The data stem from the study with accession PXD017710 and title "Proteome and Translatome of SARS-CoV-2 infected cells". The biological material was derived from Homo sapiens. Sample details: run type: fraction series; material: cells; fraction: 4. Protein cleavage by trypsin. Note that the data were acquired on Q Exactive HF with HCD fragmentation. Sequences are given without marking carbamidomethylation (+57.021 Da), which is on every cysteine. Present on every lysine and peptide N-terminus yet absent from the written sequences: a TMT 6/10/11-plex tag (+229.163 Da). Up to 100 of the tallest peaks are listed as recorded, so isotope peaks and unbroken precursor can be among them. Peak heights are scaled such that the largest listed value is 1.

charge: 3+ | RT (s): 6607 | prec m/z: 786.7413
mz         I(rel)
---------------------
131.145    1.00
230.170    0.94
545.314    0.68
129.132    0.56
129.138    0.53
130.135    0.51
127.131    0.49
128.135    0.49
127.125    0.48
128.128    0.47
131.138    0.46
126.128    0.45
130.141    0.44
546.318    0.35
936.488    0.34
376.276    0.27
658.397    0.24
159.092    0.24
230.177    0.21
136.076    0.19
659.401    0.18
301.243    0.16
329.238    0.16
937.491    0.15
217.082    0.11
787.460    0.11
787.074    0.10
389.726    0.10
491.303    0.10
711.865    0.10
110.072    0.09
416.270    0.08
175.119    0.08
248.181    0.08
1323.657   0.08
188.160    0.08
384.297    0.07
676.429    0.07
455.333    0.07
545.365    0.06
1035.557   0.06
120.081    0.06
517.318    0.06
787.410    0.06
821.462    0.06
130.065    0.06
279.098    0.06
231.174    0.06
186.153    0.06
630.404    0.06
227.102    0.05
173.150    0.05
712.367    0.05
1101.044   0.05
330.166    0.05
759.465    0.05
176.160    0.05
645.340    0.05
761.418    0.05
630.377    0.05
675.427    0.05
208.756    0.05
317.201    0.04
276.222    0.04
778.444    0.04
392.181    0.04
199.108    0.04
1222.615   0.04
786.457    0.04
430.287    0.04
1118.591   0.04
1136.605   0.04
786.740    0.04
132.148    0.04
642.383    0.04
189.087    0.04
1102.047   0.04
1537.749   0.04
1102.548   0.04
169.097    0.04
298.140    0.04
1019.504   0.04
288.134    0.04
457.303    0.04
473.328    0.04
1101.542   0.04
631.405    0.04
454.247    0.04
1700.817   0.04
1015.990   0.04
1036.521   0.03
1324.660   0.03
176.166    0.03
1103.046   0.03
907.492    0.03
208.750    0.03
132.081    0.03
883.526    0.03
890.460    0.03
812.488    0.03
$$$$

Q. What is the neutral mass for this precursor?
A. The m/z less the proton mass (1.00728), all multiplied by 3, is 2357.202 Da.

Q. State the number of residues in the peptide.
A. 15 residues long.

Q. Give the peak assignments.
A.
* 126.128 = tag reporter
* 127.125 = tag reporter
* 127.131 = tag reporter
* 128.128 = tag reporter
* 128.135 = tag reporter
* 129.132 = tag reporter
* 129.138 = tag reporter
* 130.135 = tag reporter
* 130.141 = tag reporter
* 131.138 = tag reporter
* 131.145 = tag reporter
* 132.148 = tag reporter isotope
* 136.076 = immonium Y
* 159.092 = immonium W
* 189.087 = int SE-CO
* 217.082 = int SE
* 230.170 = tag ion
* 231.174 = tag ion isotope
* 279.098 = int YD
* 288.134 = int TW
* 301.243 = a(1)
* 329.238 = b(1)
* 330.166 = int SEL
* 376.276 = y(1)
* 389.726 = y(4)++
* 392.181 = int LYD
* 416.270 = b(2)
* 454.247 = y(5)++
* 491.303 = y(2)
* 517.318 = a(3)
* 545.314 = b(3)
* 546.318 = b(3) isotope
* 630.377 = y(3)-NH3
* 630.404 = a(4)
* 631.405 = a(4) isotope
* 658.397 = b(4)
* 659.401 = b(4) isotope
* 711.865 = y(9)++
* 712.367 = y(9)++ isotope
* 761.418 = y(4)-NH3
* 778.444 = y(4)
* 786.740 = precursor+++
* 787.074 = precursor+++ isotope
* 787.410 = precursor+++ 2nd isotope
* 821.462 = b(5)
* 890.460 = y(5)-NH3
* 907.492 = y(5)
* 936.488 = b(6)
* 937.491 = b(6) isotope
* 1019.504 = y(6)-NH3
* 1035.557 = b(7)
* 1036.521 = y(6)
* 1118.591 = b(8)-H2O
* 1136.605 = b(8)
* 1222.615 = y(7)
* 1323.657 = y(8)
* 1324.660 = y(8) isotope
* 1537.749 = y(10)
* 1700.817 = y(11)

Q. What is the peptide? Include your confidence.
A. VSELYDVTWEEMRDK
Confidence in the match: high, 99%

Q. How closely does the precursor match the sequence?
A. With a calculated m/z of 786.7399, the error comes to +1.8 ppm.